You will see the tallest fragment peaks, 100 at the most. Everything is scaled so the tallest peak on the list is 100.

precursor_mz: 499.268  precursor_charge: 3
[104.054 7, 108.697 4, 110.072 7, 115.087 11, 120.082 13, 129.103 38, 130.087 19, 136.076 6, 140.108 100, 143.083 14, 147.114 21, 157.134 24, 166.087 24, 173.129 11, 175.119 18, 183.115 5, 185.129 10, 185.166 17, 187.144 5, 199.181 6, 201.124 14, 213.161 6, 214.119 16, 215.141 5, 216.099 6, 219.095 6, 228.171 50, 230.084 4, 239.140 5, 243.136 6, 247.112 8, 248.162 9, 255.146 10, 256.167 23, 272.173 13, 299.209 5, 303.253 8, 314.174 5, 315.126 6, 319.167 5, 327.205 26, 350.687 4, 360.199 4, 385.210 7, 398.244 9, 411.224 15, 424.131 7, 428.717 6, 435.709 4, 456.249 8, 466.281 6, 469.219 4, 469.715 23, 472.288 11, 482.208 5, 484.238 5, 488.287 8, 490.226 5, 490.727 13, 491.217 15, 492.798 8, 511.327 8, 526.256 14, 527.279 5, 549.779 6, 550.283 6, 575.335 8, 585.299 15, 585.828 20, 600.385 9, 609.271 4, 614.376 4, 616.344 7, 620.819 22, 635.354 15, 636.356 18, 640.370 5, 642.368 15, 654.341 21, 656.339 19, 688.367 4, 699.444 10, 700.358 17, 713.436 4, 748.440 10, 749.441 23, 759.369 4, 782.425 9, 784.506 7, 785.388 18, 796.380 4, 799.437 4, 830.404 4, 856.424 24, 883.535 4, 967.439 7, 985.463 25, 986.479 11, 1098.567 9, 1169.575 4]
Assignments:
147.11  y1
248.16  y2
411.22  y3
526.26  y4
654.34  y5
785.39  y6
856.42  y7
428.72  y7^2
985.46  y8
1098.57  y9
549.78  y9^2
1169.58  y10
585.30  y10^2
620.82  y11^2
656.34  y12^2
185.13  b1
256.17  b2
327.21  b3
398.24  b4
511.33  b5
640.37  b6
129.10  y1-H2O
130.09  y1-NH3
319.17  y5-NH3^2
484.24  y8-H2O^2
239.14  b2-NH3
157.13  a1
228.17  a2
299.21  a3
214.12  int AAA
314.17  int ALE
385.21  int AALE
104.05  imm(M)
136.08  imm(Y)
550.28  y9^2 iso1
Match: (prop)-KAAALEAMKDYTK [50%]; K(prop)AAALEAMKDYTK [35%]
Positional isomers that this scan does not fully resolve.
Protein match: Stress-induced-phosphoprotein 1 (STIP1, P31948)
Location: 434-446
Organism: Homo sapiens
Measured neutral mass: 1494.782 Da

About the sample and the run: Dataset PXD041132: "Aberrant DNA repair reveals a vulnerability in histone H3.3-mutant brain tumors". The sample analysed here came from Homo sapiens. Conditions of this sample: strain: U2OS; material: cells (histone gel bands from total extract). Proteolytic enzyme: trypsin. The measurements used Q Exactive HF as the mass spectrometer and HCD for fragmentation.